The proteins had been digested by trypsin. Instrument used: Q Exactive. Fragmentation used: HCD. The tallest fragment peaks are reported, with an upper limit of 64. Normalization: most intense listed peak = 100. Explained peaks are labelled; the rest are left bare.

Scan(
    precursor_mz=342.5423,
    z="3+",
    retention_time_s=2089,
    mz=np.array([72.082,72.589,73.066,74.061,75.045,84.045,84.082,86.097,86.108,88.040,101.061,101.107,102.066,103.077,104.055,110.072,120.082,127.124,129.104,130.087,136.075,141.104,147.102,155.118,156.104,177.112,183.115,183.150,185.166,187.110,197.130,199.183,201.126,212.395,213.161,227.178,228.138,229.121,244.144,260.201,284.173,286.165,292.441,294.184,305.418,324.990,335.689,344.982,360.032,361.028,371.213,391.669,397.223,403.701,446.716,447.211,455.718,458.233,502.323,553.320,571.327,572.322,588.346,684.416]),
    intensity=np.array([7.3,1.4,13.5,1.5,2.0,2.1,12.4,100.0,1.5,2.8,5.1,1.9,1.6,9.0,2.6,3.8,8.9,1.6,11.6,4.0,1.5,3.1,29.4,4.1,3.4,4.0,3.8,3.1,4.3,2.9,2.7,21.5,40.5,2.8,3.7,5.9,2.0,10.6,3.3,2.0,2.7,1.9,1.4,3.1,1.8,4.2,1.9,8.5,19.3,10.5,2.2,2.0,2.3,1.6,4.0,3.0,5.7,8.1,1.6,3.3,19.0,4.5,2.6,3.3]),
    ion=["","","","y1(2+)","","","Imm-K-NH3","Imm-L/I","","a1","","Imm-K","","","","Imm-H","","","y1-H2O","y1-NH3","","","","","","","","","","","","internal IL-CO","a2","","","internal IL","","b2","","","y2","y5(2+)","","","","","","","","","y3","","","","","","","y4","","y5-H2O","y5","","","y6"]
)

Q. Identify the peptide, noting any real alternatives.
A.
  DILILSSHK, probability 0.98

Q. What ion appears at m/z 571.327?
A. You are looking at y5 at m/z 571.327, which corresponds to the last 5 residues (LSSHK), charge 1+.

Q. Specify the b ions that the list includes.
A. b2.

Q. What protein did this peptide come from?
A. Zinc finger protein 638 (ZNF638, Q14966), residues 934 to 942.